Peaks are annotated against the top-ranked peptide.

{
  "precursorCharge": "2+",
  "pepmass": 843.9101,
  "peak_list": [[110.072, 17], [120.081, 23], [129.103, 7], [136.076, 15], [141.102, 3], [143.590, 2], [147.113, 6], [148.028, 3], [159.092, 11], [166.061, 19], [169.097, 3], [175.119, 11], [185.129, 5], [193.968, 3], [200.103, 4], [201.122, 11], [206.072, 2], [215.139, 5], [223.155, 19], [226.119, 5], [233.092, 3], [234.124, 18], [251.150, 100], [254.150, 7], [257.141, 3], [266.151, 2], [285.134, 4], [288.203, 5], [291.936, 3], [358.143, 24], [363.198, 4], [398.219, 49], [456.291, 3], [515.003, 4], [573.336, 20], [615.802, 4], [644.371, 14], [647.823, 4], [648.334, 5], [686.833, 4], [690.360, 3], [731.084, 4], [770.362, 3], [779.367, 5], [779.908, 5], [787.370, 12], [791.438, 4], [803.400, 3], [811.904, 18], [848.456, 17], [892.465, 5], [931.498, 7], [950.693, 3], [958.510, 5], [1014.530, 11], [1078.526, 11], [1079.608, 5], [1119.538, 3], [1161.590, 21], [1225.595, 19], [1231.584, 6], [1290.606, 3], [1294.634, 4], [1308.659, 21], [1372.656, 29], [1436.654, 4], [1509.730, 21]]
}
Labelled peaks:
m/z 110.072: imm(H)
m/z 120.081: imm(F)
m/z 141.102: internal AP-CO
m/z 169.097: internal AP
m/z 175.119: y1
m/z 215.139: internal LT
m/z 223.155: a2
m/z 251.150: b2
m/z 257.141: internal HF-CO
m/z 285.134: internal HF
m/z 363.198: y3
m/z 398.219: b3
m/z 573.336: y5
m/z 644.371: y6
m/z 787.370: y13 2+
m/z 791.438: y7
m/z 848.456: y8
m/z 931.498: y9-CH4SO
m/z 1225.595: y11-CH4SO
m/z 1436.654: y12
m/z 1509.730: y13-CH4SO
ID: LHFFM[+15.9949]M[+15.9949]GFAPLTSR, confident
Modifications: oxidation on M5 and oxidation on M6 | Chemical formula: C78H115N19O19S2 | Theoretical neutral mass: 1685.8058 Da | Precursor mass error: -0.1 ppm | Matched intensity: 51% | Cleavages seen: 9 of 13 | Protein match: Tubulin beta chain (TB927.1.2330, Q4GYY6) | Neutral mass: 1685.806 Da

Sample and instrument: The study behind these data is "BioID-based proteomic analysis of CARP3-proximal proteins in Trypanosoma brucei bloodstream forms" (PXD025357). The sample originates from Trypanosoma brucei. Recorded for this sample: material: cells; time: bloodstream form. Enzyme: trypsin. The experiment used Q Exactive as its mass spectrometer. The peak lists were processed by MaxQuant, which moves fragments of known charge to their 1+ m/z.